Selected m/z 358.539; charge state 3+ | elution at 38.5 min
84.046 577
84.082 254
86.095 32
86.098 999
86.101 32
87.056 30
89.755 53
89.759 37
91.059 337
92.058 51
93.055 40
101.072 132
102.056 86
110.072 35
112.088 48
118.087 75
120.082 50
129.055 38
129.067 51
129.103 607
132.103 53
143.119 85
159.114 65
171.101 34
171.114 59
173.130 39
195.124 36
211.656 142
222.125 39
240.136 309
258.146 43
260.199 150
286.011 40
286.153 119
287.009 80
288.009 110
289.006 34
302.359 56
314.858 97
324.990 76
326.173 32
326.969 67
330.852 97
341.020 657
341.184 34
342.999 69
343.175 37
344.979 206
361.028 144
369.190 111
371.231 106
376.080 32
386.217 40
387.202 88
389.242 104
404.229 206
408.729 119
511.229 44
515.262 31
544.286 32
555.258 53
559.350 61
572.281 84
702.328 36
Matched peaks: 132.103 y1, 260.199 y2, 389.242 y3, 195.124 y3²⁺, 559.350 y5, 286.153 b2, 387.202 b3, 515.262 b4, 572.281 b5, 371.231 y3-H2O, 386.217 y7-NH3²⁺, 369.190 b3-H2O, 555.258 b5-NH3, 544.286 a5, 84.046 imm. E-H2O, 84.082 imm. K-NH3, 86.098 imm. L/I, 101.072 imm. Q, 102.056 imm. E, 112.088 imm. R-NH3
Potential peptides:
- RETQGIEKL (prob. 99%)
Backbone bonds with an ion: 7 of 8 | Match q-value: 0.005 | Species: Homo sapiens | Measured neutral mass: 1072.595 Da

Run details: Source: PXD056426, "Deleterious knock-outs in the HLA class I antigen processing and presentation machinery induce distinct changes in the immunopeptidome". The sample analysed here came from Homo sapiens. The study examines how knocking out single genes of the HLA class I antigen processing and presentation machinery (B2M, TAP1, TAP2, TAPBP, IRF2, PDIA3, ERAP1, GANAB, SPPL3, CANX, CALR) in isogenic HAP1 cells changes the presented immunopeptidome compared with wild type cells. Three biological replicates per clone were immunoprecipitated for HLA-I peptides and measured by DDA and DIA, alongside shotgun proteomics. Experimental condition: strain: HAP1; material: cultured cells; extract: HLA class I immunopeptides (W6/32 immunoprecipitation). Digestion protocol: none (no protease). The peptide ions were fragmented by HCD; the mass spectrometer was Q Exactive HF.